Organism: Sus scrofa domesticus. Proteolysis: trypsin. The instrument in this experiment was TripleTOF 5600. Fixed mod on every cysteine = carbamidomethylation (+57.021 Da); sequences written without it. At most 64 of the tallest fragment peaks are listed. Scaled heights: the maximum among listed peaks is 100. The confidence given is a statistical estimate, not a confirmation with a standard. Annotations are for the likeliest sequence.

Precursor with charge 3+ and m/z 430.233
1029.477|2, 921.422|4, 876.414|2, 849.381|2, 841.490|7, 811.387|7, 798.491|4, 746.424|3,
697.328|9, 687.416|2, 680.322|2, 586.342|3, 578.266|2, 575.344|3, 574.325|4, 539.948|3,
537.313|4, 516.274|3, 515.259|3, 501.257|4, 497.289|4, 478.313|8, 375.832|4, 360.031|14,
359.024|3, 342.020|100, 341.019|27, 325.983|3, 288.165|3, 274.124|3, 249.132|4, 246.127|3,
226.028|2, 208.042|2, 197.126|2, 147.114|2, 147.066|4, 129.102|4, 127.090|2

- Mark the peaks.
  147.11: y1, 537.31: y4, 697.33: y5, 811.39: y6, 478.31: b4, 1029.48: b8, 515.26: b8^2, 129.10: y1-H2O, 680.32: y5-NH3, 249.13: b2-NH3, 575.34: b5-NH3, 288.17: b5-NH3^2

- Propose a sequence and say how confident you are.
  KHIVNCNYLK [very strong]

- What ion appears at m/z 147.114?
  The ion observed at m/z 147.114 is y1. It represents the last residue (K), charge 1+.

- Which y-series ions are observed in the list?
  y1, y4, y5 and y6.

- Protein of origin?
  Adenosine 5'-monophosphoramidase HINT3 (HINT3, A0A8D0JUM2), residues 91 to 100.

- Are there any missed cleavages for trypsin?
  1 missed: after K1.